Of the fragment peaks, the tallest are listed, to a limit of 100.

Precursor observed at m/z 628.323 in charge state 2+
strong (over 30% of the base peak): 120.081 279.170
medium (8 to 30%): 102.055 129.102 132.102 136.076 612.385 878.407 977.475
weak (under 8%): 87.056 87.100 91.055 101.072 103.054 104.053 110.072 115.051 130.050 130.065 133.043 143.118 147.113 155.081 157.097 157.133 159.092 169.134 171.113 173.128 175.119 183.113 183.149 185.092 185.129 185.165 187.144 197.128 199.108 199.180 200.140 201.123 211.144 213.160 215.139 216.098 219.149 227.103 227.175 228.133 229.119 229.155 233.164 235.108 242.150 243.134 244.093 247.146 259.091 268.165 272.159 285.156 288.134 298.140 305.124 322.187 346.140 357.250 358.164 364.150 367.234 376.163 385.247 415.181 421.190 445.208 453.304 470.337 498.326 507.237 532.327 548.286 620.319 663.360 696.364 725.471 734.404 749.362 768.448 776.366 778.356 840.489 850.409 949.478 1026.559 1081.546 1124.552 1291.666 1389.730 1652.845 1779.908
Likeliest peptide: KAC[Carbamidomethyl]FLEEVFL (confidence 99%)
Elemental formula: C59H90N12O16S
Calculated mass: 1254.6318 Da
Bond coverage: 7 of 9
Taxon: Nematostella vectensis
Precursor neutral mass: 1254.631 Da
Order not shown by the fragments: K1-A2, C3-F4
Peaks accounted for: 120.08 (F immonium) | 279.17 (y2) | 878.41 (b7) | 977.48 (b8) | 132.10 (y1) | 102.06 (E immonium) | 201.12 (int EV-28) | 749.36 (b6) | 949.48 (a8) | 620.32 (b5) | 229.12 (int EV) | 259.09 (int EE) | 243.13 (int LE) | 200.14 (b2) | 247.15 (int VF) | 215.14 (int LE-28) | 183.11 (b2-17) | 219.15 (int VF-28) | 133.04 (C(cam) immonium) | 421.19 (int C[Carbamidomethyl]FL) | 507.24 (b4) | 1124.55 (b9) | 850.41 (a7)

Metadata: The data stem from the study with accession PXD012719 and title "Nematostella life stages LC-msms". Taxon: Nematostella vectensis. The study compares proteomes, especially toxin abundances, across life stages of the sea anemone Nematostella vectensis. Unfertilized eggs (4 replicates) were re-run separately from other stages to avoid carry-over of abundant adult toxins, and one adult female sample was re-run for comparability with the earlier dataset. Enzymatic digestion was performed using trypsin. Spectra from Q Exactive. Peaks come from MaxQuant's processed lists, in which most multiply charged fragments are given as 1+.